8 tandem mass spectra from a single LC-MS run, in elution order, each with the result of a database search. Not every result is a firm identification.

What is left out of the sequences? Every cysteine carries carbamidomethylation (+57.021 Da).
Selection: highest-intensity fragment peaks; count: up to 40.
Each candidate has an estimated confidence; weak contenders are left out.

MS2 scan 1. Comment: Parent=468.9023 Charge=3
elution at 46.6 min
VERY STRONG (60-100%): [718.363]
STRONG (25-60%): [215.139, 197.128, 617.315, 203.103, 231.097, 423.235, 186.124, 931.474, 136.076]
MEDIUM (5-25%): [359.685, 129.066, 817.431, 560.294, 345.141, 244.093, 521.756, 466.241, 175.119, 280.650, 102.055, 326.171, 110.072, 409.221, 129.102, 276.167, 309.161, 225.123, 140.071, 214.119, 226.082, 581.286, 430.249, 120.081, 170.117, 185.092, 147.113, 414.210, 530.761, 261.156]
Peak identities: 175.119 is y1, 276.167 is y2, 423.235 is y3, 560.294 is y4, 280.650 is y4²⁺, 617.315 is y5, 309.161 is y5²⁺, 718.363 is y6, 359.685 is y6²⁺, 817.431 is y7, 409.221 is y7²⁺, 931.474 is y8, 466.241 is y8²⁺, 530.761 is y9²⁺, 581.286 is y10²⁺, 521.756 is y9-H2O²⁺, 225.123 is b2-H2O, 326.171 is b3-H2O, 102.055 is a1, 215.139 is a2, 186.124 is int NV-CO, 203.103 is int TE-CO, 214.119 is int NV, 226.082 is int EN-H2O, 231.097 is int TE, 244.093 is int EN, 345.141 is int TEN, 110.072 is immonium H, 120.081 is immonium F
Best candidate: EITENVTGHFTR picked at isotope +1
Est. probability: 99%
Alternatives: nothing close
Formula: C60H94N18O21 | Protein match: Uncharacterized protein (PBR_1497, D8DTR3) | Precursor neutral mass: 1403.685 Da (M+1 peak)

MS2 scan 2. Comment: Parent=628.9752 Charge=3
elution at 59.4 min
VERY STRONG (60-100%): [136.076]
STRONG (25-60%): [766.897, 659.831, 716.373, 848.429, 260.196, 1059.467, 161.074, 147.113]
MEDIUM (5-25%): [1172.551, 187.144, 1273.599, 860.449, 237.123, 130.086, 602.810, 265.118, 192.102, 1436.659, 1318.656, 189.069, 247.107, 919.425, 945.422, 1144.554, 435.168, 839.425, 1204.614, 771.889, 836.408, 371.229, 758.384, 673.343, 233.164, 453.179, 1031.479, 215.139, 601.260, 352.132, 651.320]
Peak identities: 147.113 is y1, 260.196 is y2, 860.449 is y8, 1204.614 is y11, 602.810 is y11²⁺, 1318.656 is y12, 659.831 is y12²⁺, 716.373 is y13²⁺, 766.897 is y14²⁺, 848.429 is y15²⁺, 189.069 is b2, 352.132 is b3, 453.179 is b4, 130.086 is y1-NH3, 371.229 is y3-H2O, 651.320 is y12-NH3²⁺, 758.384 is y14-NH3²⁺, 839.425 is y15-H2O²⁺, 435.168 is b4-H2O, 161.074 is a2, 187.144 is int TI-CO, 215.139 is int TI, 237.123 is int YT-CO, 247.107 is int YT-H2O, 265.118 is int YT, 601.260 is int PGGPYE, 136.076 is immonium Y
Best candidate: GMYTINGMRPGGPYEIK picked at isotope +1
Est. probability: 99%
Alternatives: nothing close
Formula: C83H130N22O24S2 | Protein match: OmpA-related protein (PBR_2166, D8DWT8) | Precursor neutral mass: 1883.904 Da (M+1 peak)

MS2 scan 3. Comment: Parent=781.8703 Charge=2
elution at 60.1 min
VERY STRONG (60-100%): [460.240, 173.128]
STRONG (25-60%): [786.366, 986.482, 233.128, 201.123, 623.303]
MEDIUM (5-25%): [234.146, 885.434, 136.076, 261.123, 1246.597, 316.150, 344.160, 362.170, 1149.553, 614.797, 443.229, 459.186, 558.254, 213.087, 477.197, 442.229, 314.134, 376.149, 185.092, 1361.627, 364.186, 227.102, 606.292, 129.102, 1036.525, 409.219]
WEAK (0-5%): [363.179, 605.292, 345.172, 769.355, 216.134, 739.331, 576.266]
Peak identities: 234.146 is y2, 460.240 is y4, 623.303 is y5, 786.366 is y6, 885.434 is y7, 986.482 is y8, 1149.553 is y9, 1246.597 is y10, 1361.627 is y11, 201.123 is b2, 316.150 is b3, 576.266 is b5, 129.102 is y1-H2O, 216.134 is y2-H2O, 442.229 is y4-H2O, 605.292 is y5-H2O, 614.797 is y10-H2O²⁺, 558.254 is b5-H2O, 173.128 is a2, 185.092 is int DP-CO, 213.087 is int DP, 227.102 is int PE, 233.128 is int PY-CO, 261.123 is int PY, 314.134 is int PES, 344.160 is int PYT-H2O, 362.170 is int PYT, 364.186 is int YTV, 376.149 is int DPY, 477.197 is int DPYT, 136.076 is immonium Y, 606.292 is y5-H2O isotope
Best candidate: SLDPYTVYYPESK picked at isotope +1
Est. probability: 99%
Alternatives: nothing close
Formula: C73H104N14O24 | Protein match: Carboxy-processing protease (PBR_0012, D8DXI2) | Precursor neutral mass: 1561.726 Da (M+1 peak)

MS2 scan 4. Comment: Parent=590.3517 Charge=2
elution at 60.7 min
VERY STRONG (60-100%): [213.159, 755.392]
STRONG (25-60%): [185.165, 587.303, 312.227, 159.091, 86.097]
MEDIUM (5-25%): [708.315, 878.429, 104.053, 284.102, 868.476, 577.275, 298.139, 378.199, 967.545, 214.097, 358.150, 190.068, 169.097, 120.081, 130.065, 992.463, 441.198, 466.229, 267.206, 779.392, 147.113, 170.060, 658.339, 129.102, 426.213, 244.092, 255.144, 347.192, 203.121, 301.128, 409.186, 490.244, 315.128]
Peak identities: 147.113 is y1, 587.303 is y5, 658.339 is y6, 755.392 is y7, 378.199 is y7²⁺, 868.476 is y8, 967.545 is y9, 213.159 is b2, 312.227 is b3, 129.102 is y1-H2O, 185.165 is a2, 169.097 is int PA, 298.139 is int PAE, 441.198 is int PAEE(me), 466.229 is int PAPAE, 86.097 is immonium L/I
Best candidate: VLVLPAPAEE(me)K
Est. probability: 45%
Alternatives: VLVLPAPAE(me)EK (prob. 45%)
Protein match: Co-chaperonin GroES (groS, D8DZI5) | Precursor neutral mass: 1178.689 Da

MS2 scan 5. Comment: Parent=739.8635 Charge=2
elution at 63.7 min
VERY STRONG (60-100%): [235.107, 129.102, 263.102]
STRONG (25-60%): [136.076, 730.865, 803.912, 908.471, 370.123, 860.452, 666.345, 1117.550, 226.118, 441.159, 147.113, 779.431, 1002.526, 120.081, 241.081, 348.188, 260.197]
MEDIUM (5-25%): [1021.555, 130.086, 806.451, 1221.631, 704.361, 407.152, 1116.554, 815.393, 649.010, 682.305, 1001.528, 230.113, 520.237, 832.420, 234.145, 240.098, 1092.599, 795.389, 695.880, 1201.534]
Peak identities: 147.113 is y1, 234.145 is y2, 348.188 is y3, 704.361 is y6, 832.420 is y7, 1002.526 is y9, 1117.550 is y10, 263.102 is b2, 129.102 is y1-H2O, 130.086 is y1-NH3, 815.393 is y7-NH3, 235.107 is a2, 730.865 is parent-H2O²⁺, 120.081 is immonium F
Best candidate: DFVDGLQN(deam)QINSK
Est. probability: 85%
Alternatives: DFVDGLQNQ(deam)INSK (prob. 10%)
Formula: C63H99N17O24 | Protein match: Putative lipoprotein (PBR_1964, D8DWD4) | Precursor neutral mass: 1477.712 Da

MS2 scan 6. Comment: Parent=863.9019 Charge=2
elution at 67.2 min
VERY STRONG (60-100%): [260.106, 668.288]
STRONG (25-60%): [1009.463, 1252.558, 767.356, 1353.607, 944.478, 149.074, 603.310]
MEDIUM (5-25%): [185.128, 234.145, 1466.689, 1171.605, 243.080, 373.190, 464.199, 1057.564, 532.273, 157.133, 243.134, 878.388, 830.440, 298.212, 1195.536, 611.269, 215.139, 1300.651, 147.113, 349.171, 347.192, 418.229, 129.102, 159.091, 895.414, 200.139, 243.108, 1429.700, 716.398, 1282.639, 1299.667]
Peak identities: 147.113 is y1, 234.145 is y2, 349.171 is y3, 464.199 is y4, 611.269 is y5, 668.288 is y6, 767.356 is y7, 895.414 is y8, 1009.463 is y9, 1195.536 is y10, 1252.558 is y11, 1353.607 is y12, 1466.689 is y13, 260.106 is b2, 373.190 is b3, 129.102 is y1-H2O, 878.388 is y8-NH3, 243.080 is b2-NH3, 215.139 is int LT, 243.108 is int NQ, 159.091 is immonium W
Best candidate: MQLTGWNQVGFDDSK picked at isotope +1
Est. probability: 99%
Alternatives: nothing close
Formula: C75H112N20O25S | Protein match: alpha-L-rhamnosidase (PBR_1225, D8DV25) | Precursor neutral mass: 1725.789 Da (M+1 peak)

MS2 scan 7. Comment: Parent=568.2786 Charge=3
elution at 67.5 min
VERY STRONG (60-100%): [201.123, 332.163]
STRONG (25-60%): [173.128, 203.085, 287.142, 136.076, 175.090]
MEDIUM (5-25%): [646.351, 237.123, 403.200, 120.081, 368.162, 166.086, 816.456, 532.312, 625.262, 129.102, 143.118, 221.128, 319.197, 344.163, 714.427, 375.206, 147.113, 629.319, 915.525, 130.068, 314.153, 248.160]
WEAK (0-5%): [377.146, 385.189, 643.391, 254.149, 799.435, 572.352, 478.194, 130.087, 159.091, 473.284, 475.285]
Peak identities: 147.113 is y1, 248.160 is y2, 319.197 is y3, 475.285 is y5, 532.312 is y6, 646.351 is y7, 816.456 is y9, 915.525 is y10, 478.194 is b4, 625.262 is b5, 129.102 is y1-H2O, 130.087 is y1-NH3, 201.123 is y4-NH3²⁺, 629.319 is y7-NH3, 799.435 is y9-NH3, 221.128 is a2, 377.146 is int FDN, 120.081 is immonium F, 136.076 is immonium Y
Best candidate: TFDNFYVGINGGVATK
Est. probability: 90%
Alternatives: nothing close
Formula: C78H115N19O24 | Protein match: Putative immunoreactive 43 kDa antigen PG32 (PBR_2501, D8DZE1) | Precursor neutral mass: 1701.814 Da

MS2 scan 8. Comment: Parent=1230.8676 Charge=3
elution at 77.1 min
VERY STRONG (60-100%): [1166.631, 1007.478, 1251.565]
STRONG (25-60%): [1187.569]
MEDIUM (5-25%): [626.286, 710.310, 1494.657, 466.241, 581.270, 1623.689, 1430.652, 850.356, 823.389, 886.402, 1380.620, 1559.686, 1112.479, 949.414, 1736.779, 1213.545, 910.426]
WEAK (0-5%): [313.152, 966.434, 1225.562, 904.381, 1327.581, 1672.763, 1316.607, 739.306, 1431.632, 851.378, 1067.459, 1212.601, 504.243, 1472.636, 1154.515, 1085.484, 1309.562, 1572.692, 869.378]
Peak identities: 466.241 is y3, 581.270 is y4, 710.310 is y5, 823.389 is y6, 910.426 is y7, 1007.478 is y8, 504.243 is y8²⁺, 1154.515 is y9, 1251.565 is y10, 626.286 is y10²⁺, 1380.620 is y11, 1494.657 is y12, 1623.689 is y13, 1736.779 is y14, 1559.686 is y25²⁺, 1187.569 is y10-CH4SO, 1316.607 is y11-CH4SO, 1430.652 is y12-CH4SO, 904.381 is b8-H2O, 1067.459 is b9-H2O, 1309.562 is b11-H2O, 313.152 is int TPN
Best candidate: EMTPNTTFYNQYVSN(deam)YLENEPM(ox)PSIEDQYR
Est. probability: 70%
Alternatives: EMTPNTTFYNQYVSNYLENEPM(ox)PSIEDQYR picked at isotope +1 (prob. 15%)
Protein match: Peptidase, M16 family (PBR_1208, D8DZ96) | Precursor neutral mass: 3689.581 Da

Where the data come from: Sample species: Segatella baroniae B14. The sample: strain: B14; material: cells; medium: M2-B. Enzyme used for proteolysis: trypsin. The measurements used Q Exactive HF as the mass spectrometer and HCD for fragmentation.